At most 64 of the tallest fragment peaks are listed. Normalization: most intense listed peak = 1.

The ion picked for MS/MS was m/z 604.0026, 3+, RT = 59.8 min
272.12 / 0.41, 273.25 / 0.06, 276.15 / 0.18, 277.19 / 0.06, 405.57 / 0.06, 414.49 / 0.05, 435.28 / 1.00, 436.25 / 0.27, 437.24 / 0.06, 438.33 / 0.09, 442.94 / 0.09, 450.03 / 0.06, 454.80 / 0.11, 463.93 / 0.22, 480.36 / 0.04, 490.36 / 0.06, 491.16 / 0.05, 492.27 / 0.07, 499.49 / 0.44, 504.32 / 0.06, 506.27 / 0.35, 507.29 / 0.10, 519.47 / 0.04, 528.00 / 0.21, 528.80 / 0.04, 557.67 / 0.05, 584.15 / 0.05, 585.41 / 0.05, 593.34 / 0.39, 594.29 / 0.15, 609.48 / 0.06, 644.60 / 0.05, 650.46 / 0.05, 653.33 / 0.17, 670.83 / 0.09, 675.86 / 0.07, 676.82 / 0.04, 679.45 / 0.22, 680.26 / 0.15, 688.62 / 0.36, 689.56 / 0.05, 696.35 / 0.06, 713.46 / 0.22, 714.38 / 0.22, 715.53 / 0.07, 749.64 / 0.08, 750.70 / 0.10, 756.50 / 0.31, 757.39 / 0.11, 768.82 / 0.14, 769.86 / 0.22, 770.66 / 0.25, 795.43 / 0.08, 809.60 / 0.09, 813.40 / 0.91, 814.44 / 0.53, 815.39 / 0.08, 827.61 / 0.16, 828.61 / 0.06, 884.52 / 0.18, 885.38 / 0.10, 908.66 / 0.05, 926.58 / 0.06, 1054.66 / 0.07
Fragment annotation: y(2) (272.12); y(3) (435.28); y(4) (506.27); y(5) (593.34); y(6) (756.50); y(7) (813.40); y(8) (884.52); y(8)^2+ (442.94); y(9)^2+ (492.27); b(6) (714.38); b(7) (827.61); b(7)^2+ (414.49); b(8) (926.58); b(8)^2+ (463.93); b(9)^2+ (499.49); b(10) (1054.66); b(10)^2+ (528.00); b(11)^2+ (609.48); b(12)^2+ (653.33); b(13)^2+ (688.62); b(14)^2+ (769.86); y(7)-H2O (795.43); b(6)-H2O (696.35); b(8)-H2O (908.66); b(8)-H2O^2+ (454.80); b(13)-H2O^2+ (679.45); b(7)-H2O or b(15)-H2O^2+ (809.60); y(3) isotope (436.25); y(4) isotope (507.29); y(5) isotope (594.29); b(6) isotope (715.53); y(6) isotope (757.39); y(7) isotope (814.44); b(7) isotope (828.61); y(8) isotope (885.38)
Best hit: EFKPLVIVAGYSAYPR
Match confidence: 0.99
Molecular formula: C87H132N20O22 | Calculated monoisotopic mass: 1808.9825 Da | Mass error: +1.9 ppm | Backbone bonds with an ion: 9 of 15 | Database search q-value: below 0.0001 | Protein: Serine hydroxymethyltransferase (glyA, U1FBK2) | Position in protein: 216-231 | Protein's organism: Cutibacterium granulosum | Order not shown by the fragments: E1-V6, P15-R16

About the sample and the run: The sample analysed here came from Cutibacterium granulosum DSM 20700. Proteolytic enzyme: trypsin. Instrument and fragmentation method: Orbitrap Fusion Lumos, CID. Fragments were measured at unit resolution, so match them within 0.5 m/z.